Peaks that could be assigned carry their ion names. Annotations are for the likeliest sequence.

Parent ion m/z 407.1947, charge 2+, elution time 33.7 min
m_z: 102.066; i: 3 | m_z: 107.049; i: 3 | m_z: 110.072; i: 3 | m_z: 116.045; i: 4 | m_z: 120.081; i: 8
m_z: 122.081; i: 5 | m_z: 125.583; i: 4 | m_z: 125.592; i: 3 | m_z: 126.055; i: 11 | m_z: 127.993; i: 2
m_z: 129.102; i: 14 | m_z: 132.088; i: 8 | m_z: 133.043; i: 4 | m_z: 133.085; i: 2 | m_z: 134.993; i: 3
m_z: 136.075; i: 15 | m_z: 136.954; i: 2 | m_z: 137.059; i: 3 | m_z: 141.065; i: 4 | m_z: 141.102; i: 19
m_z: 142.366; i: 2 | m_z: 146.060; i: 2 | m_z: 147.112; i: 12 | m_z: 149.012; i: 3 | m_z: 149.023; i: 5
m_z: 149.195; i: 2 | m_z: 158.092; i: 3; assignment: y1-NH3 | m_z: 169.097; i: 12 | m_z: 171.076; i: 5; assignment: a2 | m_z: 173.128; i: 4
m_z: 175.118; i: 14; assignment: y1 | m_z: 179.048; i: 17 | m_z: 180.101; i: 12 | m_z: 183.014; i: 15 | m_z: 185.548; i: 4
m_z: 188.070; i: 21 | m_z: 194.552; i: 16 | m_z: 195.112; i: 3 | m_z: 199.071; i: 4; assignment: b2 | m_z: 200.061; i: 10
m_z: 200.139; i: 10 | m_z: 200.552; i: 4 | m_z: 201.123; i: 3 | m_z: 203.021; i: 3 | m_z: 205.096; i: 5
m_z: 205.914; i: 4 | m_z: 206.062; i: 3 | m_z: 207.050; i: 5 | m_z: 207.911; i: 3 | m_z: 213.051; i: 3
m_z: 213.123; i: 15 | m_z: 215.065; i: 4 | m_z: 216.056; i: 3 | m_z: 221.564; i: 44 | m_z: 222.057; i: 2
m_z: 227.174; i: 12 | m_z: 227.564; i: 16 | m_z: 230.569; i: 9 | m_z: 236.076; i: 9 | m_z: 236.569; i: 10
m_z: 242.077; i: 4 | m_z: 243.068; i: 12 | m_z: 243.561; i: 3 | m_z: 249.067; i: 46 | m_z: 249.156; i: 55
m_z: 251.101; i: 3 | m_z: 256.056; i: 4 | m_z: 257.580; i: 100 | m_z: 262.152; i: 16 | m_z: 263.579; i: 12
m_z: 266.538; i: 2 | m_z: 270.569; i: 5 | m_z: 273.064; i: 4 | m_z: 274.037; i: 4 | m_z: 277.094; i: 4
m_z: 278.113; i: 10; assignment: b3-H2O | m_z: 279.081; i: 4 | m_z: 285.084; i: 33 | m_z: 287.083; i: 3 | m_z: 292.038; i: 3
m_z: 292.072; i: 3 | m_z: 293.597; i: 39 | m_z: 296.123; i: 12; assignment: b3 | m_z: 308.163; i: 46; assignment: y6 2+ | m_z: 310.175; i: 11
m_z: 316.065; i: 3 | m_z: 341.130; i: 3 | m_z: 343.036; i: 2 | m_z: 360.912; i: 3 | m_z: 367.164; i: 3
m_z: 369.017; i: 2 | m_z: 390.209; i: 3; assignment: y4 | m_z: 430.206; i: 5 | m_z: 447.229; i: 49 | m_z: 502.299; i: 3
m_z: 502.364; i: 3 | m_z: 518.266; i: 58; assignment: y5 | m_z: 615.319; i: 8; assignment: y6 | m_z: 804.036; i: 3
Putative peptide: (pyro)-QSPQSGAR
P(correct): 95%
Modifications: cyclisation to pyroglutamate on the N-terminus
Formula: C32H52N12O13
Error: -3.5 ppm
Cleavages seen: 4 of 7
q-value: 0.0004
From protein: V-set and transmembrane domain-containing protein 2A (VSTM2A, Q8TAG5)
Species: Homo sapiens

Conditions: Organisms in this study: Mycobacterium tuberculosis and Homo sapiens. Experimental condition: material: blood plasma; extract: FASP tryptic digest. Protein cleavage by trypsin. The measurements used Q Exactive as the mass spectrometer and HCD for fragmentation.